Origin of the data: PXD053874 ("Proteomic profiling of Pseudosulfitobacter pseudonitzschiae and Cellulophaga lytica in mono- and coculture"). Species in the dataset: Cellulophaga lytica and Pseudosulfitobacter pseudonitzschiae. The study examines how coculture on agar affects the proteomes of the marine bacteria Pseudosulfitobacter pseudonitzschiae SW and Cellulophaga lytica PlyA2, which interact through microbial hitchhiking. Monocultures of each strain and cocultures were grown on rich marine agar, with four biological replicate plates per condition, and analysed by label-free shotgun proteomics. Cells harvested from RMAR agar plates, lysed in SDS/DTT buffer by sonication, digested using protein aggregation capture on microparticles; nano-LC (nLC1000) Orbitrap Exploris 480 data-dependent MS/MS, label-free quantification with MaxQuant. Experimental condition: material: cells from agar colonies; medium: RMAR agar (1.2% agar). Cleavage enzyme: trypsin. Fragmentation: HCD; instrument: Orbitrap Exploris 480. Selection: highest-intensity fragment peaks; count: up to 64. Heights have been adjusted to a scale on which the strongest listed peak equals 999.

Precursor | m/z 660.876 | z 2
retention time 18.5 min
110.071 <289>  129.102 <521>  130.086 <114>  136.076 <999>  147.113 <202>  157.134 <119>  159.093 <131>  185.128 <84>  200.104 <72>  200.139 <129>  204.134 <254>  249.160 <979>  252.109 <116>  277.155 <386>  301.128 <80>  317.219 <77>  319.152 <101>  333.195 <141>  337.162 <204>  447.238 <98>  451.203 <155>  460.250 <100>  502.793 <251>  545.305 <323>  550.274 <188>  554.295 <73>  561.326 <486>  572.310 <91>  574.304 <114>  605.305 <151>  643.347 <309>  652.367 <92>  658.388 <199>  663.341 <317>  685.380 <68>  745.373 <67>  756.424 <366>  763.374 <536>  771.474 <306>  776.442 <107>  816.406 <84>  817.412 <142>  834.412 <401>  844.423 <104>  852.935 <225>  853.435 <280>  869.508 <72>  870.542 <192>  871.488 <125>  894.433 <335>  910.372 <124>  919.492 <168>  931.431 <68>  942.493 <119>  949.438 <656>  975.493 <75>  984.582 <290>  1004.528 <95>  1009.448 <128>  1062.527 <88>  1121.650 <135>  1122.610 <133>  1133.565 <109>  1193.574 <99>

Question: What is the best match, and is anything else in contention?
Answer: AQHNVLIGGNIGK (high)

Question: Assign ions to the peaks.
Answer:
imm(H): 110.07
y1-H2O: 129.10
y1-NH3: 130.09
y1: 147.11
b2: 200.10
y2: 204.13
y3: 317.22
b3-H2O: 319.15
b3: 337.16
b4: 451.20
y6: 545.31
b5: 550.27
y11^2: 561.33
y7: 658.39
y8: 771.47
b7: 776.44
y9: 870.54
y10: 984.58
b10: 1004.53
y11: 1121.65
Likely co-fragmented peptide: YLAKDKEAIDATGGTNWK/3 at m/z 661.01, with b2 277.16, y2 333.20, y3 447.24, y5 605.31, y7 763.37, y8 834.41, b8 919.49, y9 949.44, y10 1062.53, y11 1133.57